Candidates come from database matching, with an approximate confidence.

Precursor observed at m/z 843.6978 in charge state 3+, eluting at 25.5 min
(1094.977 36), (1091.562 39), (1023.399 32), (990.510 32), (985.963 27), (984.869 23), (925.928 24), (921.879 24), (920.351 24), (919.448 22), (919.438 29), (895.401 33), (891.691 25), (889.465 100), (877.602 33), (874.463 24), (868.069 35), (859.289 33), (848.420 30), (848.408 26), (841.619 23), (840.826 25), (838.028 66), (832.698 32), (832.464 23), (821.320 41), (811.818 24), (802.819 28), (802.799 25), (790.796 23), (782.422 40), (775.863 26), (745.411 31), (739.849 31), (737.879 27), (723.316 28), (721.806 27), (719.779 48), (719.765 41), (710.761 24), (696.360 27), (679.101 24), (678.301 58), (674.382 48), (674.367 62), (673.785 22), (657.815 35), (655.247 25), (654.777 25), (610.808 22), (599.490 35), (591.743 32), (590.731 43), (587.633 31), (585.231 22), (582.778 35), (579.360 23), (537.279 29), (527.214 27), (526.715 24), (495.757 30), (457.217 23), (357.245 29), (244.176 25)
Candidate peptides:
#1 RADNC(cam)S(ph)PVAEEETTGSAESTLPK | high, 90%
Modified residues: carbamidomethylation on C5 and phosphorylation on S6
Chemical formula: C98H162N29O45PS
Monoisotopic mass: 2528.0738 Da
Mass error: -0.9 ppm
Intensity explained: 33%
Cleavages seen: 10 of 22
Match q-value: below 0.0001
From protein: Protein TANC1 (TANC1, Q9C0D5)
Taxon: Homo sapiens
Stretches of unproven order: R1-N4, C5-A9, G15-S16, E18-T20, L21-K23
Peak labels: {"357.245": "y3", "674.367": "y6", "745.411": "y7", "889.465": "y9", "990.510": "y10", "495.757": "y10++", "1091.562": "y11", "610.808": "y12++", "739.849": "y14++", "457.217": "b4", "590.731": "b10++", "655.247": "b11++", "719.765": "b12++", "537.279": "y11-H2O++", "710.761": "b12-H2O++", "811.818": "b14-H2O++", "840.826": "b15-NH3++", "838.028": "precursor-NH3+++"}

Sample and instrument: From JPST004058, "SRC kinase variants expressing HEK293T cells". The sample under study is from Homo sapiens. Sample details: strain: HEK293T; material: cell lysate; extract: TiO2 phosphopeptide enrichment. The peptides come from proteins digested with trypsin.